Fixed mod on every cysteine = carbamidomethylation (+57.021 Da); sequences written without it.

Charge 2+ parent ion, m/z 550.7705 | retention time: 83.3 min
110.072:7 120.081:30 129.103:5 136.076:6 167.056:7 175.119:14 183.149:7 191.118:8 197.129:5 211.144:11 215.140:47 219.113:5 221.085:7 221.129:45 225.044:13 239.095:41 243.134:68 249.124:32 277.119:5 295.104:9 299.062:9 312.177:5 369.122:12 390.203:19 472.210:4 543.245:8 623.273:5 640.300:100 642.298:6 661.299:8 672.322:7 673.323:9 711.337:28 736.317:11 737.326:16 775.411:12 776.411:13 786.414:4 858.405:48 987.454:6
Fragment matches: [(640.300, "y5"), (243.134, "b2"), (858.405, "y7"), (215.140, "a2"), (249.124, "int(EF-CO)"), (120.081, "imm F"), (711.337, "y6"), (390.203, "b3"), (175.119, "y1"), (543.245, "y4"), (191.118, "int(FA-CO)"), (110.072, "imm H"), (987.454, "y8"), (312.177, "y2"), (219.113, "int(FA)"), (623.273, "y5-NH3"), (277.119, "int(EF)"), (472.210, "y3")]
ID: LEFAPACHR
Probability: 0.99
PTMs: only the fixed ones
Molecular formula: C48H73N15O13S
Theoretical neutral mass: 1099.5233 Da
Mass error: +2.9 ppm
Bonds covered: 8 of 8
Source protein: DnaJ homolog subfamily C member 7 (DNAJC7, Q99615)
Position in protein: 169-177
Species: Homo sapiens
Measured neutral mass: 1099.526 Da
Order not fixed by the main ion series: none

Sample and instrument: The sample was obtained from Homo sapiens. Fragmentation: HCD.